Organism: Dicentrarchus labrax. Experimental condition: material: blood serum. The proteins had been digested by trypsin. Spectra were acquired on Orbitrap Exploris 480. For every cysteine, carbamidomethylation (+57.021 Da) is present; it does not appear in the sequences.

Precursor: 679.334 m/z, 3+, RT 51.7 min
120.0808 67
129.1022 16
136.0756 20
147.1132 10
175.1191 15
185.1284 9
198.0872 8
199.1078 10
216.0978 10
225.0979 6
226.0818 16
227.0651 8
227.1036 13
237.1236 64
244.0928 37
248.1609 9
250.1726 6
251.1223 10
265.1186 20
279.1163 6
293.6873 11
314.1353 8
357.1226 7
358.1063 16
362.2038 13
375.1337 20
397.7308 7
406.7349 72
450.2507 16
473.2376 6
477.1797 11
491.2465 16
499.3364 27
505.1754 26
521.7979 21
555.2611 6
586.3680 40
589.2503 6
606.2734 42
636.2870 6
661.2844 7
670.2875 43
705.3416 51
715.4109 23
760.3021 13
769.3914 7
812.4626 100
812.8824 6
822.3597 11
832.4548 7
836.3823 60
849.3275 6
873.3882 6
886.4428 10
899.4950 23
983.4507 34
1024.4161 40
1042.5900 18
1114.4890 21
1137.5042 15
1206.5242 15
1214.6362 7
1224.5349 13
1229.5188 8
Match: TYFSHWSDLSPESPKVR, 0.99
Mods: none | Molecular formula: C93H134N24O28 | Matched intensity: 52% | Backbone bonds with an ion: 10 of 16 | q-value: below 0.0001 | Measured neutral mass: 2034.980 Da | Order not fixed by the main ion series: T1-Y2, F3-S4, H5-W6, S7-D8, P14-V16
Peak labels:
120.0808 immonium F
136.0756 immonium Y
175.1191 y1+
199.1078 internal PE-CO
225.0979 internal SH
227.1036 internal PE
237.1236 a2+
250.1726 y4++
265.1186 b2+
293.6873 y5++
314.1353 internal SPE
397.7308 y7-H2O++
406.7349 y7++
450.2507 y8++
499.3364 y4+
586.3680 y5+
715.4109 y6+
769.3914 y13++
812.4626 y7+
822.3597 b6+
873.3882 b15-NH3++
886.4428 y15++
899.4950 y8+
1024.4161 b8+
1137.5042 b9+
1206.5242 b10-H2O+
1214.6362 y11+
1224.5349 b10+
Apparently also in the isolation window: QDMFMVDENTK [z=2] - y1+ 147.1132, b2+ 244.0928, y2+ 248.1609, y3+ 362.2038, b3+ 375.1337, y4+ 491.2465, y5+ 606.2734, y6+ 705.3416, y7+ 836.3823, y8+ 983.4507, y9+ 1114.4890, y10+ 1229.5188